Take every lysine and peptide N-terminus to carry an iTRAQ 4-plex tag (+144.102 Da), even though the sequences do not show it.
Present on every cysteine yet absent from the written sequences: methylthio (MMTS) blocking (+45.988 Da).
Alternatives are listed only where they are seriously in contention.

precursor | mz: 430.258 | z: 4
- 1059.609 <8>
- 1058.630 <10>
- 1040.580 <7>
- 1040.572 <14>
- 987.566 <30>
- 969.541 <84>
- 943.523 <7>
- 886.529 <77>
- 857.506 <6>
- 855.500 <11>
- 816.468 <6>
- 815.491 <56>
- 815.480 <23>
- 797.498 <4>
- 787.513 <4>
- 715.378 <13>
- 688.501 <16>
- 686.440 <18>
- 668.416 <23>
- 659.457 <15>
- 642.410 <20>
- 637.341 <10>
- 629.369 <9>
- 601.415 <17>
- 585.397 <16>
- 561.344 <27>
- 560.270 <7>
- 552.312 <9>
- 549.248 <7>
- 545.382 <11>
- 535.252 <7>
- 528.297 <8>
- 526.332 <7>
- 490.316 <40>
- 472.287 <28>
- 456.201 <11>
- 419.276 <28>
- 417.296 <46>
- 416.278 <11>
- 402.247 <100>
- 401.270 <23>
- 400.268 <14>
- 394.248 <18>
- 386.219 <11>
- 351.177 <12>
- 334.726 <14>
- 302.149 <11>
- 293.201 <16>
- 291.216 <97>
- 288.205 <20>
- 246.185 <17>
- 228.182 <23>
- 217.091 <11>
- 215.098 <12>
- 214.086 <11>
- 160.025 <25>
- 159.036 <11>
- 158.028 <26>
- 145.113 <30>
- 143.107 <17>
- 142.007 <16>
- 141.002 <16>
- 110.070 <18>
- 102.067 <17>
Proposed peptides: {"KPATEATAVAAQK": "firm"}
Mods: only the fixed ones | Molecular formula: C67[13C]9H132N19[15N]3O22 | Bonds covered: 9 of 12 | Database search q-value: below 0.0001
Peak identities:
y1 +K	291.216
y2 +Q	419.276
y3 +A	490.316
y4 +A	561.344
b3 +KPA	585.397
b3^2	293.201
b4 +T	686.440
b5 +E	815.491
b6 +A	886.529
b7 +T	987.566
y2-17	402.247
y7-17	815.480
b4-18^2	334.726
b8-18	1040.580

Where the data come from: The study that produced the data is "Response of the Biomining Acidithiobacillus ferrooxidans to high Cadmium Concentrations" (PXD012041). Species: Acidithiobacillus ferrooxidans ATCC 53993. Cells washed, sonicated; proteins precipitated, reduced (TCEP), alkylated (MMTS), trypsin-digested, iTRAQ 4-plex labelled (114 control, 115 adapted 100 mM CdSO4, 116 75 mM CdSO4 shock), pooled; nanoLC C18 250 min gradient, TripleTOF 5600 IDA. The sample: strain: ATCC 53993; material: cells; itraq mix: control (114), adapted to 100 mM CdSO4 (115), 60 min shock in 75 mM CdSO4 (116). Peptides were generated by digestion with trypsin. The measurements were made on TripleTOF 5600.